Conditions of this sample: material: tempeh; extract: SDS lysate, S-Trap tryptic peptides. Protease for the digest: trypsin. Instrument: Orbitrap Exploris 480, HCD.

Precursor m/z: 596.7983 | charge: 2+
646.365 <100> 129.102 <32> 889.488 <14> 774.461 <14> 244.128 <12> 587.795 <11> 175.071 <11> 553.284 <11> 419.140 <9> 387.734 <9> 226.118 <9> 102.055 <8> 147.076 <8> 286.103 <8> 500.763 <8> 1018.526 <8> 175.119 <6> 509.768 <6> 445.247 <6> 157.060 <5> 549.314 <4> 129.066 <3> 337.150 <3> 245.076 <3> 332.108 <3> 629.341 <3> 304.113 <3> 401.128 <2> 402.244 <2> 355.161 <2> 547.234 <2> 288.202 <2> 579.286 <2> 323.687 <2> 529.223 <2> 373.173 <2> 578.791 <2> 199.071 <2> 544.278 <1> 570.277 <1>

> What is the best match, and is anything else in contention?
SSEDKPFNLR
Match confidence: confident
Other candidates: none in contention

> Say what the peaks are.
immonium E = 102.06, a2 = 147.08, b2-H2O = 157.06, b2 = 175.07, y1 = 175.12, internal DK = 244.13, internal ED = 245.08, b3-H2O = 286.10, y2 = 288.20, b3 = 304.11, y5++ = 323.69, internal SED = 332.11, internal EDK-H2O = 355.16, internal EDK = 373.17, y6++ = 387.73, b4-H2O = 401.13, y3 = 402.24, b4 = 419.14, y7++ = 445.25, y8-H2O++ = 500.76, y8++ = 509.77, b5-H2O = 529.22, y9-H2O++ = 544.28, b5 = 547.23, y4 = 549.31, y9++ = 553.28, p-H2O++ = 587.80, y5-NH3 = 629.34, y5 = 646.37, y6 = 774.46, y7 = 889.49, y8 = 1018.53

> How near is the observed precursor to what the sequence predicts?
Taking 596.8015 as the calculated m/z, the error equals -5.3 ppm.